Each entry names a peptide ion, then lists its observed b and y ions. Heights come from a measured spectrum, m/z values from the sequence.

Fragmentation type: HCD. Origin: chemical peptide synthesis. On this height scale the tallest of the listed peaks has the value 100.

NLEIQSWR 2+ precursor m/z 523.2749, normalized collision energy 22
<pre>
175.119[3] y1
228.134[63] b2
345.190[2] y5 2+
357.177[34] b3
361.198[4] y2
409.711[2] y6 2+
448.230[18] y3
466.253[8] y7 2+
470.261[12] b4
576.289[40] y4
598.320[3] b5
685.352[1] b6
689.373[59] y5
818.416[100] y6
931.500[1] y7
</pre>

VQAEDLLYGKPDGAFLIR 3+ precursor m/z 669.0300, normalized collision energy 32
<pre>
175.119[13] y1
228.134[61] b2
288.203[3] y2
299.171[12] b3
401.287[2] y3
428.214[2] b4
444.751[15] y8 2+
508.798[6] y9 2+
537.309[7] y10 2+
548.355[3] y4
618.840[21] y11 2+
656.325[1] b6
675.382[13] y12 2+
676.414[39] y6
731.924[10] y13 2+
769.409[1] b7
789.438[11] y14 2+
791.441[10] y7
853.959[12] y15 2+
888.494[100] y8
889.478[98] y16 2+
953.507[4] y17 2+
1016.589[5] y9
1073.610[26] y10
1236.674[18] y11
1349.758[4] y12
</pre>

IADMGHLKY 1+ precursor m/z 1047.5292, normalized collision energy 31
<pre>
300.155[7] b3
310.176[7] y2
423.260[3] y3
488.217[6] b5
560.319[12] y4
617.341[7] y5
625.276[100] b6
738.360[49] b7
748.381[15] y6
863.408[4] y7
866.455[17] b8
934.445[3] y8
</pre>

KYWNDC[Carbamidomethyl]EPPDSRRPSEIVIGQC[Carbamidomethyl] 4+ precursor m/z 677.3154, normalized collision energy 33
<pre>
179.048[100] y1
292.166[6] b2
307.107[1] y2
364.129[2] y3
478.245[4] b3
592.288[1] b4
673.299[8] b16 3+
701.367[3] y12 2+
705.658[2] y18 3+
707.315[5] b5
710.994[8] b17 3+
744.016[20] b18 3+
781.711[8] b19 3+
800.718[8] b20 3+
807.407[4] y14 2+
843.404[5] b21 3+
855.933[8] y15 2+
901.407[1] b14 2+
996.388[5] b7
1009.445[2] b16 2+
1057.983[1] y18 2+
1065.987[3] b17 2+
1115.521[7] b18 2+
1200.574[6] b20 2+
1305.521[2] b10
</pre>

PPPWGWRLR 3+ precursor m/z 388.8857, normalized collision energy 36
<pre>
175.119[22] y1
195.113[4] b2
288.203[7] y2
344.206[7] y5 2+
437.246[28] y6 2+
485.772[100] y7 2+
534.299[15] y8 2+
630.383[2] y4
687.405[13] y5
873.484[13] y6
970.537[7] y7
</pre>

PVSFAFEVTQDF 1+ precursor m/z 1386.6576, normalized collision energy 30
<pre>
197.128[35] b2
284.160[55] b3
431.229[36] b4
502.266[74] b5
510.219[11] y4
649.334[46] b6
778.377[100] b7
877.445[43] b8
978.493[10] b9
</pre>

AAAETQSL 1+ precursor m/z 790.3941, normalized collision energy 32
<pre>
132.102[25] y1
143.081[58] b2
214.119[100] b3
219.134[12] y2
343.161[66] b4
347.193[42] y3
444.209[48] b5
448.240[31] y4
572.267[22] b6
659.299[18] b7
</pre>

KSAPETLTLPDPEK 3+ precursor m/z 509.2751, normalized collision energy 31
<pre>
147.113[8] y1
276.155[2] y2
287.171[3] b3
293.148[17] y5 2+
307.661[2] b6 2+
349.690[3] y6 2+
373.208[78] y3
414.727[4] b8 2+
488.235[9] y4
513.267[10] b5
585.288[100] y5
614.314[35] b6
698.372[17] y6
727.398[14] b7
799.420[34] y7
828.446[16] b8
912.504[3] y8
941.530[2] b9
</pre>

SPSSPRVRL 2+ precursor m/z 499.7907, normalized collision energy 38
<pre>
132.102[20] y1
185.092[100] b2
272.124[24] b3
288.203[8] y2
320.716[22] y5 2+
359.156[10] b4
364.232[10] y6 2+
387.271[12] y3
407.748[6] y7 2+
434.243[70] b8 2+
456.275[48] y8 2+
612.310[16] b6
640.425[16] y5
727.457[6] y6
814.489[16] y7
867.480[6] b8
</pre>

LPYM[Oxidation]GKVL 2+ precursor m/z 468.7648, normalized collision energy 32
<pre>
132.102[20] y1
211.144[15] b2
231.170[11] y2
363.696[5] y6 2+
403.217[13] b7 2+
412.223[100] y7 2+
416.287[12] y4
521.243[5] b4
563.322[16] y5
706.359[17] b6
726.385[28] y6
805.428[7] b7
823.438[23] y7
</pre>

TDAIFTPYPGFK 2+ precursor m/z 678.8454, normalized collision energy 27
<pre>
147.113[2] y1
217.082[32] b2
288.119[100] b3
351.203[1] y3
354.689[1] y6 2+
401.203[20] b4
448.255[34] y4
548.271[5] b5
611.319[3] y5
649.319[3] b6
708.372[46] y6
809.419[38] y7
956.488[79] y8
1069.572[12] y9
1140.609[7] y10
</pre>

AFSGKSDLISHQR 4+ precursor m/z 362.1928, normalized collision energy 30
<pre>
175.119[29] y1
219.113[5] b2
220.622[12] y3 2+
264.138[17] y4 2+
303.178[21] y2
320.680[9] y5 2+
361.868[6] y9 3+
377.222[8] y6 2+
380.876[3] y10 3+
409.886[10] y11 3+
434.735[4] y7 2+
440.236[32] y3
478.251[13] y8 2+
527.268[100] y4
542.299[9] y9 2+
570.810[5] y10 2+
614.326[8] y11 2+
640.353[21] y5
753.437[7] y6
868.464[4] y7
955.496[10] y8
</pre>